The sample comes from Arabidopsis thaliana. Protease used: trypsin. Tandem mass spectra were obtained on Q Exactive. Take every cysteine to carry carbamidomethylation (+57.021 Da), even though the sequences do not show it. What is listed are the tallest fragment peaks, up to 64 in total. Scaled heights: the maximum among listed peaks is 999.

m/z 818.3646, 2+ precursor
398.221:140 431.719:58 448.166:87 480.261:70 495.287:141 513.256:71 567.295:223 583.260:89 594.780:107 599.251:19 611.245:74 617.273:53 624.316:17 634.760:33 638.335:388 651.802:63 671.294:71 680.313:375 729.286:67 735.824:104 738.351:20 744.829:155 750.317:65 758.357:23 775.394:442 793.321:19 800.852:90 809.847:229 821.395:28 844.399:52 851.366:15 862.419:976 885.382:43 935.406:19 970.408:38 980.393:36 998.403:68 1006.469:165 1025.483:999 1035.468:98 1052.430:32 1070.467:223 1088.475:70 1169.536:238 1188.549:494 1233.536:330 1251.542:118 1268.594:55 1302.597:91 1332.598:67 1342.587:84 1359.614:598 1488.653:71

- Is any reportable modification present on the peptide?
  No, there is none to report.

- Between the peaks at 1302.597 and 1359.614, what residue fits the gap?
  The step is 57.017; glycine (G) has residue mass 57.021 and matches it.

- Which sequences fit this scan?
  FEGNYYSHASSFAR
Confidence: firm, 99%

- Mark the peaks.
  480.261 → y4
567.295 → y5 +S
638.335 → y6 +A
775.394 → y7 +H
862.419 → y8 +S
431.719 → y8^2
1025.483 → y9 +Y
513.256 → y9^2
1188.549 → y10 +Y
594.780 → y10^2
1302.597 → y11 +N
651.802 → y11^2
1359.614 → y12 +G
680.313 → y12^2
1488.653 → y13 +E
744.829 → y13^2
611.245 → b5
998.403 → b8 +YSH
758.357 → y7-NH3
844.399 → y8-H2O
1342.587 → y12-NH3
671.294 → y12-H2O^2
735.824 → y13-H2O^2
980.393 → b8-H2O
1052.430 → b9-NH3
970.408 → a8
809.847 → precursor-NH3^2

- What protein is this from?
  Arginase 2, chloroplastic/mitochondrial (ARGAH2, Q9ZPF5), residues 196 to 209 (not unique: other genes encoding it, 3).

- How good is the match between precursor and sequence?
  Calculation gives m/z 818.3630, hence an error of +2.0 ppm.

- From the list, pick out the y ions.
  y4, y5, y6, y7, y8, y9, y10, y11, y12 and y13.

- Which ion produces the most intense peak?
  m/z 1025.483 is identified as y9, representing the last 9 residues (YSHASSFAR), charge 1+.